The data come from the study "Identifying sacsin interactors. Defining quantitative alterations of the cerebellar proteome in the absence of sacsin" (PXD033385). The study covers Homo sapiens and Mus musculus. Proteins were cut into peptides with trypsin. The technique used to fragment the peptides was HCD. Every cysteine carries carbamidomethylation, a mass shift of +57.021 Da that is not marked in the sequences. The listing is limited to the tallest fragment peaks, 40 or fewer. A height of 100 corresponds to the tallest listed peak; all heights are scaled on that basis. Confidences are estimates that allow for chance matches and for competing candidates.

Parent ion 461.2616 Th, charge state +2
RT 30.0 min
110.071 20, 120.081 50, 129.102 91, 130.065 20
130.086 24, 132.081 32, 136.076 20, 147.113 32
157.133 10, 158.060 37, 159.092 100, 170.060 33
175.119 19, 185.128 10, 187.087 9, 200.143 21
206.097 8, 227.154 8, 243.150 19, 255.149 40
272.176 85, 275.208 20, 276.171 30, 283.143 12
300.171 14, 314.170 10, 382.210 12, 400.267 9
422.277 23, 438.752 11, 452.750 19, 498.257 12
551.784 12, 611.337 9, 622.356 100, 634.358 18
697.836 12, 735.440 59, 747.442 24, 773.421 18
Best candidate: WLAEFKK
Confidence in the match: secure
Mods: none; Formula: C46H68N10O10; Calculated monoisotopic mass: 920.5120 Da; Precursor mass error: -3.6 ppm; Intensity explained: 61%; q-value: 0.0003; Protein: Dihydrolipoyllysine-residue acetyltransferase component of pyruvate dehydrogenase complex, mitochondrial (Dlat, Q8BMF4); Residues: 626-632; Cleavage: one end was not made by the enzyme
Peak annotations: 147.113 [y1]; 275.208 [y2]; 422.277 [y3]; 622.356 [y5]; 735.440 [y6]; 300.171 [b2]; 129.102 [y1-H2O]; 130.086 [y1-NH3]; 272.176 [a2]; 452.750 [p-NH3++]; 157.133 [int(LA-CO)]; 185.128 [int(LA)]; 276.171 [int(FK)]; 314.170 [int(LAE)]; 120.081 [imm F]; 159.092 [imm W]